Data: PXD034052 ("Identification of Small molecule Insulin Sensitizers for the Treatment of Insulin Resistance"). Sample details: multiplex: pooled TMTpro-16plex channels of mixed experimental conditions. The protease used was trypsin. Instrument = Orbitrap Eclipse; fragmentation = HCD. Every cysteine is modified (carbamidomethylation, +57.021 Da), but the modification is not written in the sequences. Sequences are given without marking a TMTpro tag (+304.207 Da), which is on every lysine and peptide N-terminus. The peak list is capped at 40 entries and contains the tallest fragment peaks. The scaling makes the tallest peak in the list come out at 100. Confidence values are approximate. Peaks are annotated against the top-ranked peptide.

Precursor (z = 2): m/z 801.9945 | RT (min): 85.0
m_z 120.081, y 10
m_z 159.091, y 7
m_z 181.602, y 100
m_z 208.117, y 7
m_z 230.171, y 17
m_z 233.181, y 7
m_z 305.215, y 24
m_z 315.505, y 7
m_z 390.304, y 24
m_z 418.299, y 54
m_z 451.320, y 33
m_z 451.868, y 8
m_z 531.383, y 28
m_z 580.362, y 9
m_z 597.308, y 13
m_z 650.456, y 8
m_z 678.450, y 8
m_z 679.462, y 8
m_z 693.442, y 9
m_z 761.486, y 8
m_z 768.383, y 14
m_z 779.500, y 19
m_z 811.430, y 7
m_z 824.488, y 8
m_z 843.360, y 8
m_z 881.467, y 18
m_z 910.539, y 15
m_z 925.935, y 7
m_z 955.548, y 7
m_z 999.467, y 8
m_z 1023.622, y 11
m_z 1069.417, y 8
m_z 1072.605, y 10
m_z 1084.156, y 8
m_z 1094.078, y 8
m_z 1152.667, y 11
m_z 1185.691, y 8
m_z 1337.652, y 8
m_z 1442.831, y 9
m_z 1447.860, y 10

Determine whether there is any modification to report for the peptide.
No.

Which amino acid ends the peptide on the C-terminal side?
K (lysine).

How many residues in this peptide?
Its length is 8 residues.

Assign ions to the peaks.
451.320 y1
580.362 y2
693.442 y3
824.488 y4
1072.605 y6
1185.691 y7
418.299 b1
531.383 b2
678.450 b3
779.500 b4
910.539 b5
1023.622 b6
1152.667 b7
761.486 b4-H2O
390.304 a1
650.456 a3
120.081 imm F
305.215 cleaved tag

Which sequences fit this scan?
1. LLFTMLEK: 99%

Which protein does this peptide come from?
Condensin complex subunit 1 (Ncapd2, Q8K2Z4), residues 1048 to 1055.

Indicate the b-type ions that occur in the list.
b1, b2, b3, b4, b5, b6 and b7.